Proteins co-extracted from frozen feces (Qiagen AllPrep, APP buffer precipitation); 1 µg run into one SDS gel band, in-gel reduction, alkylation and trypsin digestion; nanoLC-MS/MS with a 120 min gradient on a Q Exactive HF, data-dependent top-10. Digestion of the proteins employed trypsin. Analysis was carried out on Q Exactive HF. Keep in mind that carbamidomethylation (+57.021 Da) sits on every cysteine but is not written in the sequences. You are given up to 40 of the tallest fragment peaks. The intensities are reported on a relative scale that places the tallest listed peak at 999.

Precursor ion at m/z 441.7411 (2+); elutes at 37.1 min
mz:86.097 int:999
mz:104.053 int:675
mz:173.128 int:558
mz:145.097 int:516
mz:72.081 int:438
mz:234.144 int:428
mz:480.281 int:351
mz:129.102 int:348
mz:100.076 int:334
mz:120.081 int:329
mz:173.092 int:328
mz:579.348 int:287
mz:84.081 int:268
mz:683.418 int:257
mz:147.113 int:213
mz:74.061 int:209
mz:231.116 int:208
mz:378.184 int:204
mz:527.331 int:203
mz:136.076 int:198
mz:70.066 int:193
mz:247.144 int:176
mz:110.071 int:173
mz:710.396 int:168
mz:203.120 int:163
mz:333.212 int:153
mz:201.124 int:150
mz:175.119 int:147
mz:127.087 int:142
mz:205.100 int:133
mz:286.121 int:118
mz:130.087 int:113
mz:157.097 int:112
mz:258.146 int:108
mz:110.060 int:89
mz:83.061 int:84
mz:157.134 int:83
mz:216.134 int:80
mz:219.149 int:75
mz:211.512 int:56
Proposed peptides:
- ATMVFVSK	0.99
Modified residues: none; Intensity explained: 59%; Bond coverage: 6 of 7; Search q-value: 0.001
Peak identities: immonium V (72.081), immonium T (74.061), immonium K-NH3 (84.081), immonium M (104.053), immonium F (120.081), y1-H2O (129.102), y1-NH3 (130.087), a2 (145.097), y1 (147.113), b2 (173.092), internal MV-CO (203.120), y2-H2O (216.134), internal VF-CO (219.149), internal MV (231.116), y2 (234.144), internal VF (247.144), b3-H2O (286.121), y3 (333.212), internal MVF (378.184), y4 (480.281), y5 (579.348), y6 (710.396)